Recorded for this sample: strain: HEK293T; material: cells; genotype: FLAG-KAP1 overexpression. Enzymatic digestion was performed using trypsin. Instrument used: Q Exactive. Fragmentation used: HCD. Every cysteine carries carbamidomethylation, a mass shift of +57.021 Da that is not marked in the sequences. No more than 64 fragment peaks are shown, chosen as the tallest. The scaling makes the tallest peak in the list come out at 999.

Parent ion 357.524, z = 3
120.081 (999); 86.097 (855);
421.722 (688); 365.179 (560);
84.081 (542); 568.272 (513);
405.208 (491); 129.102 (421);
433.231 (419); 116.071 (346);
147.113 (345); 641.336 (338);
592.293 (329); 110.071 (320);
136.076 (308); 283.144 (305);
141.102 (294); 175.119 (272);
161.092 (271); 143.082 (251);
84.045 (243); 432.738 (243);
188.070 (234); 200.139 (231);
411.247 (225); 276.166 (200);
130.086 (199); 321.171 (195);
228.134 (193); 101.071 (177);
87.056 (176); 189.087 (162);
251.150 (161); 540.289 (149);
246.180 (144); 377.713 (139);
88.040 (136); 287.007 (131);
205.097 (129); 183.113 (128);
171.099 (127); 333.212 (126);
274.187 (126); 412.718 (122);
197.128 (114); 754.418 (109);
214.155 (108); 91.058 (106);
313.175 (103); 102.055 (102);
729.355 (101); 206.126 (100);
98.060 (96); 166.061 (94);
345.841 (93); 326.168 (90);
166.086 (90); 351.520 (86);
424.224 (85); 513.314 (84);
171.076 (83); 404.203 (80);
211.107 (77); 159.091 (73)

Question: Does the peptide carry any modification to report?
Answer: No reportable modification.

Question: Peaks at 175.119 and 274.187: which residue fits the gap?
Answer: Between the peaks lies a gap of 99.068, matching valine (V), for which the residue mass is 99.068.

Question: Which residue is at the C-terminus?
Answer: Arginine, symbol R.

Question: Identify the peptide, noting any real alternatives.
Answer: STQLTEHVR
Assignment confidence: confident, 99%

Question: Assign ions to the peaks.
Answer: immonium L/I 86.097 | y7-17^2+ 433.231 | y5 641.336 | immonium H 110.071 | y1 175.119 | a2 161.092 | immonium E-18 84.045 | y7-18^2+ 432.738 | y3 411.247 | y5^2+ 321.171 | immonium Q 101.071 | b2 189.087 | y4 540.289 | y6^2+ 377.713 | y2 274.187 | y6 754.418 | immonium E 102.055 | y3^2+ 206.126 | p-18^3+ 351.520 | b2-18 171.076

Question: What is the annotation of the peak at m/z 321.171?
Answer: It is y5^2+ at m/z 321.171: the last 5 residues (TEHVR), charge 2+.

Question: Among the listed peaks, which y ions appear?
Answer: y1, y2, y3, y4, y5 and y6.